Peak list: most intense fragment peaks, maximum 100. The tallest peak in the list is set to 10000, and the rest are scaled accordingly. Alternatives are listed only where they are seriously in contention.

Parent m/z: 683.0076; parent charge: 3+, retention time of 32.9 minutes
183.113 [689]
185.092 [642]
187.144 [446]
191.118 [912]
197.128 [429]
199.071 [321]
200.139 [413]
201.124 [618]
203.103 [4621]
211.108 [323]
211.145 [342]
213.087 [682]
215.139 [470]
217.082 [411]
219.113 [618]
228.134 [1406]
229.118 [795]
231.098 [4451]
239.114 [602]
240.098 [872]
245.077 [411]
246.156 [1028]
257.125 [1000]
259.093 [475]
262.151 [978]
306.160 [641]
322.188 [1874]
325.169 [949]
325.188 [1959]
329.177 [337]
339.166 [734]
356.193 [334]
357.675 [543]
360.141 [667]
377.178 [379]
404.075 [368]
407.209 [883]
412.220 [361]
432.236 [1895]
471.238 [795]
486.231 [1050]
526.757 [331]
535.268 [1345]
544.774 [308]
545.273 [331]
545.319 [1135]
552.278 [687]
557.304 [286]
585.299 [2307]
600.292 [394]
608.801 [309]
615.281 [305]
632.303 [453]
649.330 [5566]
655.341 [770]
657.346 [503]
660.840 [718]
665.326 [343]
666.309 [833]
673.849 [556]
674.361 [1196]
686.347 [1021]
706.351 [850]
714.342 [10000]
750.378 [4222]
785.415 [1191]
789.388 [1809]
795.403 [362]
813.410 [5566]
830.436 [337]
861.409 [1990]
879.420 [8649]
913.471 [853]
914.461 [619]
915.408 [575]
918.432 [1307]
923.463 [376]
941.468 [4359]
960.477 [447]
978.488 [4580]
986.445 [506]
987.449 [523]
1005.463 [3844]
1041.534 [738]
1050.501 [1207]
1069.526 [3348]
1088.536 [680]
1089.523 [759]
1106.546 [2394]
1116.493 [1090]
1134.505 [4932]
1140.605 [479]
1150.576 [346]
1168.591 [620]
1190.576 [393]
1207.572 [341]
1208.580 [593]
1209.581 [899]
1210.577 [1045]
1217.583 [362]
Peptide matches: {"AREEVEVQQVETPTEFR": "99%"}
Mods: none
Mass error: -0.4 ppm
Bonds covered: 11 of 16
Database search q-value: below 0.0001
Assigned peaks: 714.342 = b6; 879.420 = y7; 649.330 = y5; 813.410 = b7; 203.103 = int(ET-CO); 978.488 = y8; 231.098 = int(ET); 941.468 = b8; 750.378 = y6; 1069.526 = b9; 1106.546 = y9; 585.299 = b5; 861.409 = y7-H2O; 322.188 = y2; 228.134 = int(VQ); 535.268 = b9^2; 785.415 = a7; 486.231 = b4; 686.347 = a6; 257.125 = int(QQ); 325.169 = y5^2; 407.209 = b7^2; 913.471 = a8; 229.118 = int(EV); 471.238 = b8^2; 1089.523 = y9-NH3; 1041.534 = a9; 552.278 = y4; 213.087 = int(ET-H2O); 1088.536 = y9-H2O; 1168.591 = b10; 201.124 = int(EV-CO); 357.675 = b6^2; 1140.605 = a10; 259.093 = int(EE); 632.303 = y5-NH3; 960.477 = y8-H2O; 200.139 = int(VQ-CO); 923.463 = b8-H2O; 1217.583 = y10-NH3; 795.403 = b7-H2O; 1150.576 = b10-H2O; 356.193 = int(VQQ); 545.273 = y9-H2O^2 iso1; 526.757 = b9-NH3^2; 211.108 = int(EV-H2O); 608.801 = y10-H2O^2; 544.774 = y9-H2O^2; 557.304 = a5

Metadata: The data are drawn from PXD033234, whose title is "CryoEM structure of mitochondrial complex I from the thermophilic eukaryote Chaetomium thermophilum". The specimen is from Thermochaetoides thermophila. Sample conditions: material: purified mitochondrial complex I. Digestion was done with trypsin. Measured on Orbitrap Fusion Lumos (HCD).